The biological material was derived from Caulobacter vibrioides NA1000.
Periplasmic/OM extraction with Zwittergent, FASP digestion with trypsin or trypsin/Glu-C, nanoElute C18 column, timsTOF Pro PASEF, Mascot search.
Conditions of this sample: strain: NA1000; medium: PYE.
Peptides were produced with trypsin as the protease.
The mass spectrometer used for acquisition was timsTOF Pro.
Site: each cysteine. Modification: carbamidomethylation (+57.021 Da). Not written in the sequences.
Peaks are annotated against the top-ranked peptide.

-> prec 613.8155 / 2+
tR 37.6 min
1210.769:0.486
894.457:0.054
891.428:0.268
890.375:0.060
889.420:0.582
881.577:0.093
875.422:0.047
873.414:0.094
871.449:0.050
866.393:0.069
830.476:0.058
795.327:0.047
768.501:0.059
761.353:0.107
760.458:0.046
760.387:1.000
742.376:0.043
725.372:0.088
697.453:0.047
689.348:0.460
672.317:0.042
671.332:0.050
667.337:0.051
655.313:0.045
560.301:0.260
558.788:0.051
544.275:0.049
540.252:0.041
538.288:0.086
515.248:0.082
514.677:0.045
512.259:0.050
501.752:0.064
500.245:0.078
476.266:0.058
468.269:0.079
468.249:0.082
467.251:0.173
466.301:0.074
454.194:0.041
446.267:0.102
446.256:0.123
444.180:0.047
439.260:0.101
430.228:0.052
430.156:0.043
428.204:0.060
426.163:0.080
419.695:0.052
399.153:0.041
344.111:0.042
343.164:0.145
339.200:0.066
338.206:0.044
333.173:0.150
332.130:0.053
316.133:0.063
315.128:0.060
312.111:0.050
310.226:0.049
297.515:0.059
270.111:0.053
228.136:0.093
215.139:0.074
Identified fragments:
| m/z | ion |
|---|---|
| 333.173 | y3 |
| 446.256 | y4 |
| 560.301 | y5 |
| 689.348 | y6 |
| 760.387 | y7 |
| 889.420 | y8 |
| 501.752 | y9++ |
| 338.206 | b3 |
| 467.251 | b4 |
| 538.288 | b5 |
| 667.337 | b6 |
| 894.457 | b8 |
| 671.332 | y6-H2O |
| 672.317 | y6-NH3 |
| 742.376 | y7-H2O |
| 315.128 | internal AEN |
| 343.164 | internal NID |
Top candidate: (pyro)-QLIEAENIDAK (confidence 99%)
Modified residues: cyclisation to pyroglutamate on the N-terminus
Calculated mass: 1225.6190 Da
Bond coverage: 7 of 10
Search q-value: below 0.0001
Taxon: Caulobacter vibrioides